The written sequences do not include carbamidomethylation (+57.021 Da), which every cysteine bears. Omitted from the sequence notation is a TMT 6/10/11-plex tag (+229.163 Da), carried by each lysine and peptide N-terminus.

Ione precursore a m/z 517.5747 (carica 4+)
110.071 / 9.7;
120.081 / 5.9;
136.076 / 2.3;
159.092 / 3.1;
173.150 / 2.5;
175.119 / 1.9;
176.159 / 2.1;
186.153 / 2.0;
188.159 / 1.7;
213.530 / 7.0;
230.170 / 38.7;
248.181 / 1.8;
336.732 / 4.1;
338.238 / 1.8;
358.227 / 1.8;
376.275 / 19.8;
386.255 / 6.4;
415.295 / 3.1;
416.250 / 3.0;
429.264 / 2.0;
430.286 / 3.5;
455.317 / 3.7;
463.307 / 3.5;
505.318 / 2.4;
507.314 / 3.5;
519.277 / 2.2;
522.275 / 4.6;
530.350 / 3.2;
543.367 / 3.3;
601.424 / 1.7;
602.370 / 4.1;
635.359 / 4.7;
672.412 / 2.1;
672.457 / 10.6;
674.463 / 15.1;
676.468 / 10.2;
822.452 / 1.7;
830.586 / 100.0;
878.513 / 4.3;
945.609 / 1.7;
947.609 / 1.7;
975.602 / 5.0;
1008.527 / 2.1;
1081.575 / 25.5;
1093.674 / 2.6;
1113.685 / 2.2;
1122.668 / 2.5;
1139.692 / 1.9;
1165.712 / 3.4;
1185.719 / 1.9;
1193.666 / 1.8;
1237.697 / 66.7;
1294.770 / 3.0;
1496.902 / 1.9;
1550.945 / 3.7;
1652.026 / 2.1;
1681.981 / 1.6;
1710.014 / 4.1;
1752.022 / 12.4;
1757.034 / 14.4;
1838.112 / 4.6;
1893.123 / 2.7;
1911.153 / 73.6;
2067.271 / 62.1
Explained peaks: 376.275 is y1+ +K | 830.586 is y3+ +PK | 945.609 is y4+ +D | 1294.770 is y7+ +TTF | 1652.026 is y8+ +K | 416.250 is b1+ +W | 975.602 is b4+ +KTT | 1122.668 is b5+ +F | 1237.697 is b6+ +D | 429.264 is b3-NH3++ | 947.609 is a4+ | 2067.271 is prec+ | 120.081 is F immonium | 159.092 is W immonium | 230.170 is whole tag
Peptide candidates: {"WKTTFDPKK": "99%"}
Modifications: only the fixed ones
Molecular formula: C87[13C]16H163N17[15N]4O22
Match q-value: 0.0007
Species: Homo sapiens
Precursor neutral mass: 2066.270 Da

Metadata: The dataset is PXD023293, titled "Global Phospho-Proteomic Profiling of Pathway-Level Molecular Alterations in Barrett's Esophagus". The origin of the sample is Homo sapiens. Experimental condition: material: esophageal biopsy; multiplexed: Barrett's esophagus, paired adjacent normal and non-Barrett's control biopsies. Enzyme used for proteolysis: trypsin. Instrument of acquisition: Q Exactive HF-X. These are deconvoluted peaks, so an ion of higher charge, the precursor included, can appear at its 1+ m/z.